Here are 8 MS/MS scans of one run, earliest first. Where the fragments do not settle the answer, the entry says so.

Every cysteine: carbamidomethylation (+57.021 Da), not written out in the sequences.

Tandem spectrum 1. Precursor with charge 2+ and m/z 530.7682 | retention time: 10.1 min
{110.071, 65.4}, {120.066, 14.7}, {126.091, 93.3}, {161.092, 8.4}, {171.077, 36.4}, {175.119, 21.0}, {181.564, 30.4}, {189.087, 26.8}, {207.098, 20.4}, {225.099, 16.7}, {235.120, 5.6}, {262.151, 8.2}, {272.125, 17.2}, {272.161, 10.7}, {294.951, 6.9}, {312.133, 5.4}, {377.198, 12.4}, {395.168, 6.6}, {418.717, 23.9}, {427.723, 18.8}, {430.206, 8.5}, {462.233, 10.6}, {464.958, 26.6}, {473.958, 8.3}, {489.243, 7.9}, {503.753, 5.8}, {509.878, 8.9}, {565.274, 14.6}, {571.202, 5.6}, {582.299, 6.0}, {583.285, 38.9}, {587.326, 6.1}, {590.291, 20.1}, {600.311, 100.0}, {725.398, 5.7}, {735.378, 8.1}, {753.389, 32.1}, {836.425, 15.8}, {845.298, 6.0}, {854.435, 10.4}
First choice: HSSTK(ac)K(ac)TST
Match confidence: good
Alternative assignments: none
Share of listed intensity explained: 57%
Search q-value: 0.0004
Neutral mass: 1059.522 Da
Fragment annotation:
120.066  y1
207.098  y2
836.425  y7
418.717  y7^2+
462.233  y8^2+
225.099  b2
312.133  b3
583.285  b5
753.389  b6
377.198  b6^2+
854.435  b7
427.723  b7^2+
189.087  y2-H2O
395.168  b4-H2O
565.274  b5-H2O
735.378  b6-H2O
725.398  a6
272.161  TK(ac) internal
110.071  immonium H
126.091  immonium K(ac)-NH3

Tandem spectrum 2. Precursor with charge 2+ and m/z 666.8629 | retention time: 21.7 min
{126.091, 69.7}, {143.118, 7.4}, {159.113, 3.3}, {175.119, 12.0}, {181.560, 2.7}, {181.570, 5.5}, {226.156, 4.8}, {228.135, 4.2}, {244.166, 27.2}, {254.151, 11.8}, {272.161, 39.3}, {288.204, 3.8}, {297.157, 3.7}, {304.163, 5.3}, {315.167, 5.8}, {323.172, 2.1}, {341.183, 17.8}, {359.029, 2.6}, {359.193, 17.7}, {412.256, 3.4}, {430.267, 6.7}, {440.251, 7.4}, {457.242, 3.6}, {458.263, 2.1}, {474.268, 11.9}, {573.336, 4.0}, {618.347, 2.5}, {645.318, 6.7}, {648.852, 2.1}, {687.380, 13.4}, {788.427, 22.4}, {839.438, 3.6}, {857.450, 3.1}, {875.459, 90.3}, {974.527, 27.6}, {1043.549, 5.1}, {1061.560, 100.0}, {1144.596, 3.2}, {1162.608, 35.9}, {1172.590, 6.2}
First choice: K(ac)TSVSTNVK(ac)ER
Match confidence: good
Alternative assignments: none
Share of listed intensity explained: 91%
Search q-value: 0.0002
Neutral mass: 1331.711 Da
Fragment annotation:
175.119  y1
304.163  y2
474.268  y3
573.336  y4
687.380  y5
788.427  y6
875.459  y7
974.527  y8
1061.560  y9
1162.608  y10
272.161  b2
359.193  b3
458.263  b4
457.242  y3-NH3
857.450  y7-H2O
1043.549  y9-H2O
1144.596  y10-H2O
254.151  b2-H2O
341.183  b3-H2O
440.251  b4-H2O
143.118  a1
244.166  a2
430.267  a4
297.157  TNV-H2O internal
315.167  TNV internal
126.091  immonium K(ac)-NH3

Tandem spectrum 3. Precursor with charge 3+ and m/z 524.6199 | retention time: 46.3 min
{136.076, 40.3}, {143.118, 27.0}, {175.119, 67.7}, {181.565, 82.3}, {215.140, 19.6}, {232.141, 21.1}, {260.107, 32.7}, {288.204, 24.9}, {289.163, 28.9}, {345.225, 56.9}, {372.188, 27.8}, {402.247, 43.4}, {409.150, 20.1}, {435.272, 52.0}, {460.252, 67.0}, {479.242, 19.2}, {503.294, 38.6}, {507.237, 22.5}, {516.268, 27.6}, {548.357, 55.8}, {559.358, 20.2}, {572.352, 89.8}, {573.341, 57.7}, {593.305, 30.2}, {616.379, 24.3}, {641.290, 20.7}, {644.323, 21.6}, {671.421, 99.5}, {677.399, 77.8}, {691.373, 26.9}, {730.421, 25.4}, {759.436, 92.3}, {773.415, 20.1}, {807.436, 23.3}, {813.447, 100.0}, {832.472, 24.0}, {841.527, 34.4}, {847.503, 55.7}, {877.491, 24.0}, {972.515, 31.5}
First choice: GDSQTEIK(ac)VK(ac)LNR
Match confidence: good
Alternative assignments: none
Share of listed intensity explained: 23%
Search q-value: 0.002
Neutral mass: 1570.838 Da
Fragment annotation:
175.119  y1
289.163  y2
402.247  y3
572.352  y4
671.421  y5
841.527  y6
143.118  immonium K(ac)

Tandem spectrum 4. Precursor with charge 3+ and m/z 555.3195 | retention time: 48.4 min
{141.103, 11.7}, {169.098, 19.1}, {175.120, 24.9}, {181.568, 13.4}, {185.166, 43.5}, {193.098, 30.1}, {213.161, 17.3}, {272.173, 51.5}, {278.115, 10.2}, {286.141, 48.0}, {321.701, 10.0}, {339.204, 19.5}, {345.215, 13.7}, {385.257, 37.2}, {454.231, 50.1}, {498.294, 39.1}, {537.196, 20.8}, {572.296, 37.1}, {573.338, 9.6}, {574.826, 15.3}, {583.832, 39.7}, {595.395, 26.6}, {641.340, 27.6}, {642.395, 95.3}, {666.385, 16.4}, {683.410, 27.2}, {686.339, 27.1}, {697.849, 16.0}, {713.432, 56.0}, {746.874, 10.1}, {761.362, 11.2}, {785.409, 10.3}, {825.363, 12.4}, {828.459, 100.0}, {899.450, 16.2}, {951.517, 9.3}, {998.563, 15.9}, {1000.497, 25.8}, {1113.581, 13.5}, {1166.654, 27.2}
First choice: LVDK(ac)PAK(ac)DASK(ac)LPR
Match confidence: good
Alternative assignments: none
Share of listed intensity explained: 68%
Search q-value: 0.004
Neutral mass: 1662.937 Da
Fragment annotation:
175.120  y1
272.173  y2
385.257  y3
642.395  y5
321.701  y5^2+
713.432  y6
828.459  y7
998.563  y8
1166.654  y10
583.832  y10^2+
213.161  b2
498.294  b4
666.385  b6
951.517  b8
574.826  y10-H2O^2+
185.166  a2
141.103  PA-CO internal
169.098  PA internal
286.141  DK(ac) internal
339.204  K(ac)PA internal
454.231  DK(ac)PA internal

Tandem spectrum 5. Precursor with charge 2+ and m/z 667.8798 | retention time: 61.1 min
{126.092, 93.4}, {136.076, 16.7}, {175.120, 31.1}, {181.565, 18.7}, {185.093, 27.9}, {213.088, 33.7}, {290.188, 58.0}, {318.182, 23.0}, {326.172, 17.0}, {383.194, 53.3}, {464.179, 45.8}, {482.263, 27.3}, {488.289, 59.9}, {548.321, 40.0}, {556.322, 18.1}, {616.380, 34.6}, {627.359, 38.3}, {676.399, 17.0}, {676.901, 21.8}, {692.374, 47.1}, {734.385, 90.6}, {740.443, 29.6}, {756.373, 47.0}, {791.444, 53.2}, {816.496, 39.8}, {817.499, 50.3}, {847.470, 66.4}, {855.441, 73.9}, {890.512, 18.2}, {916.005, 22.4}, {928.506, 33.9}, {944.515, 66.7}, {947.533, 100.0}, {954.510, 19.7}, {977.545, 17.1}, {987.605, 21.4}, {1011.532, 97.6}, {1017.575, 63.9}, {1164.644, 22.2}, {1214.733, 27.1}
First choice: K(ac)FK(ac)IGEPLYR
Match confidence: good
Alternative assignments: none
Share of listed intensity explained: 34%
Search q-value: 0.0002
Neutral mass: 1333.745 Da
Fragment annotation:
175.120  y1
548.321  y4
734.385  y6
847.470  y7
1017.575  y8
1164.644  y9
318.182  b2
488.289  b3
290.188  a2
126.092  immonium K(ac)-NH3
136.076  immonium Y

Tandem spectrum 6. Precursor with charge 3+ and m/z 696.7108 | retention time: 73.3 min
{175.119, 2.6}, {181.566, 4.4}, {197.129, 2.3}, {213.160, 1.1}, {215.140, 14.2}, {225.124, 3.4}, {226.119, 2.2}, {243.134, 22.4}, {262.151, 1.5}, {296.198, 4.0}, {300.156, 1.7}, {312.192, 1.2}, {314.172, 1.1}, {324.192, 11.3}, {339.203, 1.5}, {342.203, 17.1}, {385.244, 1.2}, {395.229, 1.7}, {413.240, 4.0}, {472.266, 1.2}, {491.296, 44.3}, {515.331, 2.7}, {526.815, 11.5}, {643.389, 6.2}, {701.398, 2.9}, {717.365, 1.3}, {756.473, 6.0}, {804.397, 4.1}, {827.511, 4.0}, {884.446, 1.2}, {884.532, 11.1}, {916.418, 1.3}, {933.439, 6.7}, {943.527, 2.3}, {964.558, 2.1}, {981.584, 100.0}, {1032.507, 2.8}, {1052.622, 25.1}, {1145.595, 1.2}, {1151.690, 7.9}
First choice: (ac)-VK(ac)KNFIELVESNQNVSR
Match confidence: speculative
Alternative assignments: VK(ac)K(ac)NFIELVESNQNVSR, speculative
Positional isomers that this scan does not fully resolve.
Neutral mass: 2087.111 Da
Fragment annotation, taking the likeliest candidate:
175.119  y1
262.151  y2
717.365  y6
804.397  y7
933.439  y8
1032.507  y9
1145.595  y10
312.192  b2
701.398  b5
943.527  b7
472.266  b7^2+
916.418  y8-NH3

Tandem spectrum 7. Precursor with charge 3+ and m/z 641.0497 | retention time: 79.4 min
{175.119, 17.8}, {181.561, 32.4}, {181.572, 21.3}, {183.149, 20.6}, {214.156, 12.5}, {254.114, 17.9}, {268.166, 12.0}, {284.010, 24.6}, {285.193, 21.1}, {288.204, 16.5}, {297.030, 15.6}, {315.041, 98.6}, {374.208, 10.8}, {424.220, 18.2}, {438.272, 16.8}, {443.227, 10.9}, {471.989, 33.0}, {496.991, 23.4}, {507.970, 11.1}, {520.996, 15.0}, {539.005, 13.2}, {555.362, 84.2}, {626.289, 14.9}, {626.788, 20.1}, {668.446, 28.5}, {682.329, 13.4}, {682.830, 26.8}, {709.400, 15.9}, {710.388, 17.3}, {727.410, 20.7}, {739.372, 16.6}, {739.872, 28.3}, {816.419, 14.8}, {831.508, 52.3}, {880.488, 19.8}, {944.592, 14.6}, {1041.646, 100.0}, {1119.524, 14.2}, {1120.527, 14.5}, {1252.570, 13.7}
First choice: QISNPK(ac)K(ac)PLYIPAVLR
Match confidence: good
Alternative assignments: none
Share of listed intensity explained: 42%
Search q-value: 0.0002
Neutral mass: 1920.127 Da
Fragment annotation:
175.119  y1
288.204  y2
555.362  y5
668.446  y6
831.508  y7
944.592  y8
1041.646  y9
443.227  b4
710.388  b6
880.488  b7
214.156  a2
268.166  PAV internal
374.208  PLY internal
438.272  PK(ac)K(ac) internal

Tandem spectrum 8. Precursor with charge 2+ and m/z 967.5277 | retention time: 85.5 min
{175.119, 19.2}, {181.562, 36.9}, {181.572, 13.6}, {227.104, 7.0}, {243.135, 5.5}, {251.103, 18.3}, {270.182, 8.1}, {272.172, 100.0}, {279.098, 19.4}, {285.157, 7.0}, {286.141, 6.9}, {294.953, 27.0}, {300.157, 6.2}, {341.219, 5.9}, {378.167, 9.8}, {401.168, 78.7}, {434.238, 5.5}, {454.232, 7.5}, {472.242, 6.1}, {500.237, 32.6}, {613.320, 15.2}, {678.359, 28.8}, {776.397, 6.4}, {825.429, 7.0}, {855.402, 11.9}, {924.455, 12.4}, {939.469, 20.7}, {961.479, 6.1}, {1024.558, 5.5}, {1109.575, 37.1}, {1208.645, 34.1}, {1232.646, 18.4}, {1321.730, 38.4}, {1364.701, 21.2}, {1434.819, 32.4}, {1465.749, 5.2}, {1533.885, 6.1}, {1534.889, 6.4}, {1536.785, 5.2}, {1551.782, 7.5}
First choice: DDK(ac)VILVK(ac)NFPFGTTR
Match confidence: good
Alternative assignments: none
Share of listed intensity explained: 52%
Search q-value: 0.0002
Neutral mass: 1933.041 Da
Fragment annotation:
175.119  y1
434.238  y4
678.359  y6
825.429  y7
939.469  y8
1109.575  y9
1208.645  y10
1321.730  y11
1434.819  y12
1533.885  y13
401.168  b3
500.237  b4
613.320  b5
472.242  a4
270.182  K(ac)V internal
285.157  K(ac)N internal
286.141  DK(ac) internal
1534.889  y13 M+1

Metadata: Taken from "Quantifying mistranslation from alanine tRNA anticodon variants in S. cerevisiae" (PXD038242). This one is from Saccharomyces cerevisiae. The study measures how much alanine is wrongly incorporated into yeast proteins when cells express one of 57 alanine tRNAs with altered anticodons. Each strain carries a single-copy plasmid with one tRNA variant under doxycycline induction, and the proteome is analysed by LC-MS/MS to detect substitutions of the codon-specified amino acid by alanine. Bead-beating lysis, reduction/alkylation, LysC digestion (or Sulfo-NHS acetylation plus trypsin for Lys variants), C18 stage-tip desalting; C18 nanoLC 95-min gradient, Orbitrap Eclipse data-dependent HCD MS/MS. The sample: material: cells; medium: medium lacking leucine and uracil. The peptides result from digestion with trypsin. Measured on Orbitrap Eclipse (HCD).